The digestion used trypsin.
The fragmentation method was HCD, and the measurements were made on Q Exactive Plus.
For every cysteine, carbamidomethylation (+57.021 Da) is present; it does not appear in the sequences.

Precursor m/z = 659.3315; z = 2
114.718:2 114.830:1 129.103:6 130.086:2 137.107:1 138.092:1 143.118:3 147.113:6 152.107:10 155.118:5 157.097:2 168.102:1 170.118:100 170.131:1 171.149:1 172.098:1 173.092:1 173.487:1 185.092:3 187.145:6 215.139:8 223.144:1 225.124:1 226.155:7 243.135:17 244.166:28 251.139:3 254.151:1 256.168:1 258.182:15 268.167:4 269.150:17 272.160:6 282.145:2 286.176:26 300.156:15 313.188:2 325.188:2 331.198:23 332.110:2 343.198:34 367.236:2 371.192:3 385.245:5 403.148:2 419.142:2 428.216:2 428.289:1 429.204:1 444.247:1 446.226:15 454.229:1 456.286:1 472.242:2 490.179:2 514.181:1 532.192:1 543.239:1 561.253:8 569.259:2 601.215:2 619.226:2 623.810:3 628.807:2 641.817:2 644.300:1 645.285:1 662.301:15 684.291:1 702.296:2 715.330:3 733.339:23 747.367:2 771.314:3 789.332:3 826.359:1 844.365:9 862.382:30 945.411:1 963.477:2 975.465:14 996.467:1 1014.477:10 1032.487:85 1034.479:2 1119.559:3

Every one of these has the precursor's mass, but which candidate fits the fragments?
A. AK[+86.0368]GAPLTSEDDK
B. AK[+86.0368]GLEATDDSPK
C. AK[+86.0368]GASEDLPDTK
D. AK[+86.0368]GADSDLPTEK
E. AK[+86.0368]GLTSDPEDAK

Answer: B

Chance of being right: 0.90
Assignments: [(147.113, "y1"), (244.166, "y2"), (331.198, "y3"), (446.226, "y4"), (561.253, "y5"), (662.301, "y6"), (733.339, "y7"), (862.382, "y8"), (975.465, "y9"), (1032.487, "y10"), (623.810, "y11^2"), (286.176, "b2"), (343.198, "b3"), (456.286, "b4"), (129.103, "y1-H2O"), (130.086, "y1-NH3"), (226.155, "y2-H2O"), (313.188, "y3-H2O"), (428.216, "y4-H2O"), (543.239, "y5-H2O"), (715.330, "y7-H2O"), (844.365, "y8-H2O"), (1014.477, "y10-H2O"), (268.167, "b2-H2O"), (269.150, "b2-NH3"), (325.188, "b3-H2O"), (258.182, "a2"), (428.289, "a4"), (157.097, "internal SP-CO"), (173.092, "internal AT"), (185.092, "internal SP"), (215.139, "internal LE-CO"), (225.124, "internal LE-H2O"), (243.135, "internal LE"), (272.160, "internal K[+86.0368]G"), (282.145, "internal GLE-H2O"), (300.156, "internal GLE"), (332.110, "internal TDD"), (371.192, "internal GLEA"), (385.245, "internal K[+86.0368]GL"), (403.148, "internal ATDD"), (419.142, "internal TDDS")]